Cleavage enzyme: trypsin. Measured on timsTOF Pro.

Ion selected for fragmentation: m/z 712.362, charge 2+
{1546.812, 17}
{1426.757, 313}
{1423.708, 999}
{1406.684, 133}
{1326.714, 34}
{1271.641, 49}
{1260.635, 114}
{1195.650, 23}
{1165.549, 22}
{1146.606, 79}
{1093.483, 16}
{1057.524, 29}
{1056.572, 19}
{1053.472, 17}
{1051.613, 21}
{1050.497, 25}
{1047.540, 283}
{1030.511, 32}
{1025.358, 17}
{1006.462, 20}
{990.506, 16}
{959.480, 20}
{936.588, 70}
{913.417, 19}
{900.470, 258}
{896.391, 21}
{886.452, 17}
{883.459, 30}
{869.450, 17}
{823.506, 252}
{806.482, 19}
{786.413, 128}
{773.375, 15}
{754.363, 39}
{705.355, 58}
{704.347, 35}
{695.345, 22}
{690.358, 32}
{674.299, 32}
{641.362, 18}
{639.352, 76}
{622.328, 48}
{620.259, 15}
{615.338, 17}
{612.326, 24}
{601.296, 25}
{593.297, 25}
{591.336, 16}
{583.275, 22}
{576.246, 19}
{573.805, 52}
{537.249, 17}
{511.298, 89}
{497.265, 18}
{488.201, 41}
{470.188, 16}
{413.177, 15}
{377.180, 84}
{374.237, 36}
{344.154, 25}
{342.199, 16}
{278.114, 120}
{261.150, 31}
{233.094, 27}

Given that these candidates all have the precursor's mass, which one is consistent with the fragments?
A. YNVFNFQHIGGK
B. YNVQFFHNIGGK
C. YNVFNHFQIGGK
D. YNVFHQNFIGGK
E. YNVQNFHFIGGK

YNVFNFQHIGGK, labeled A. Matches (b and y ions) = 13 for A, 8 for B, 10 for C, 9 for D and 8 for E.

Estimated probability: 0.99
Peaks accounted for:
mz,ion
1423.708,precursor
1047.540,y9
900.470,y8
786.413,y7
278.114,b2
1260.635,y11
511.298,y5
377.180,b3
1146.606,y10
639.352,y6
573.805,y10(2+)
622.328,y6-17
374.237,y4
1030.511,y9-17
883.459,y8-17
1050.497,b8
896.391,b7-17
913.417,b7